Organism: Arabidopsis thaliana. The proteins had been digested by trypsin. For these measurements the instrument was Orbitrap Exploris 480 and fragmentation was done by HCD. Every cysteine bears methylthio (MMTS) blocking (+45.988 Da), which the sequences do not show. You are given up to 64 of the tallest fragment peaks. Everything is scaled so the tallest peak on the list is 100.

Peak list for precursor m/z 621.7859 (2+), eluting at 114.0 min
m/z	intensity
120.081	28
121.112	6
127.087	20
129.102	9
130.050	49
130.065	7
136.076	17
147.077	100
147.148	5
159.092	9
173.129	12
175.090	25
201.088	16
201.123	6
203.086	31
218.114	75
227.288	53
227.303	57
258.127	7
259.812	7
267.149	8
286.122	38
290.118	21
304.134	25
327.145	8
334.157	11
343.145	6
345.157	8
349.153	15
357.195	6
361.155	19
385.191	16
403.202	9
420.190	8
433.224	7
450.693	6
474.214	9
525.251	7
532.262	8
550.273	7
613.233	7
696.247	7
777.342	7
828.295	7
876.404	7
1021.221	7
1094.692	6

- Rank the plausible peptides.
  1. AMTVFWSAMAQ: near certain

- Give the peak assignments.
  y1 at 147.077, y2 at 218.114, y1-NH3 at 130.050, b3-H2O at 286.122, b2 at 203.086, imm. F at 120.081, a2 at 175.090, b3 at 304.134, internal SAM at 290.118, internal SAMA at 361.155, b4-H2O at 385.191, y2-NH3 at 201.088, y3 at 349.153, internal TV-CO at 173.129, internal FW at 334.157, imm. W at 159.092, b4 at 403.202, internal WSA-H2O at 327.145, b5-H2O at 532.262, internal WSA at 345.157, y4 at 420.190, b8-H2O at 876.404, b5 at 550.273, internal VFW at 433.224, internal TV at 201.123